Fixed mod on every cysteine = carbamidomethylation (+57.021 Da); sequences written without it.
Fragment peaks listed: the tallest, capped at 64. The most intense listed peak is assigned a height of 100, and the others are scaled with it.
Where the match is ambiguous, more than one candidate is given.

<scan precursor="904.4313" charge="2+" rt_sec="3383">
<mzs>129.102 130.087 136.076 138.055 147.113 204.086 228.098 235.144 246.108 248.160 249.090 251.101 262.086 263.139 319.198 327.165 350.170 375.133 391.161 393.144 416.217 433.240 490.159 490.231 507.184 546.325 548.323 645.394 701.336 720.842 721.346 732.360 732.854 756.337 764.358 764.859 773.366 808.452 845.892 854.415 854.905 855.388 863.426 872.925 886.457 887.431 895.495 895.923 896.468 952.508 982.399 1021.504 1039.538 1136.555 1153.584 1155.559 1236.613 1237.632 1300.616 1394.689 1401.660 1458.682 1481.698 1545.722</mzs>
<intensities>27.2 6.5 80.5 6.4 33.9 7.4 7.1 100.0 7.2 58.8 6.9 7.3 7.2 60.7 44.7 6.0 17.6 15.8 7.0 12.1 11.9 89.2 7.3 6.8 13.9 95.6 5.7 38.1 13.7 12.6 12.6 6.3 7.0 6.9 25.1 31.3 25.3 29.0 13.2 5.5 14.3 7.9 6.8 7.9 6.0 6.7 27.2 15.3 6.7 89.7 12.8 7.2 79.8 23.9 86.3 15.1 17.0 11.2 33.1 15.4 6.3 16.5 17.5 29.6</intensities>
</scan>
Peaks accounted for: 129.102 is y1-H2O, 130.087 is y1-NH3, 136.076 is imm Y, 147.113 is y1, 228.098 is SGT-H2O internal, 235.144 is a2, 246.108 is SGT internal, 248.160 is y2, 249.090 is TM[+15.9949] internal, 251.101 is YS internal, 262.086 is M[+15.9949]N internal, 263.139 is b2, 319.198 is y3, 350.170 is b3, 393.144 is SGTM[+15.9949] internal, 416.217 is y4-NH3, 433.240 is y4, 490.231 is b5-H2O, 546.325 is y5, 645.394 is y6, 701.336 is y13^2, 720.842 is y14-H2O^2, 721.346 is y14-H2O^2+i, 764.358 is y15-H2O^2, 764.859 is y15-NH3^2, 773.366 is y15^2, 808.452 is y7, 845.892 is y16-H2O^2, 854.905 is y16^2, 895.495 is y8, 895.923 is p-NH3^2, 952.508 is y9, 982.399 is b10-H2O, 1039.538 is y10, 1136.555 is y11-NH3, 1153.584 is y11, 1236.613 is y12-CH4SO, 1300.616 is y12, 1394.689 is y14-CH4SO, 1401.660 is y13, 1458.682 is y14, 1545.722 is y15
Candidates, best first:
* VYSGTM[+15.9949]NSGSYVLNATK	very high
Modified residues: oxidation on M6
Molecular formula: C77H122N20O28S
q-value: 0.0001
Precursor neutral mass: 1806.848 Da
Order not fixed by the main ion series: none

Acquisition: The peptides result from digestion with trypsin.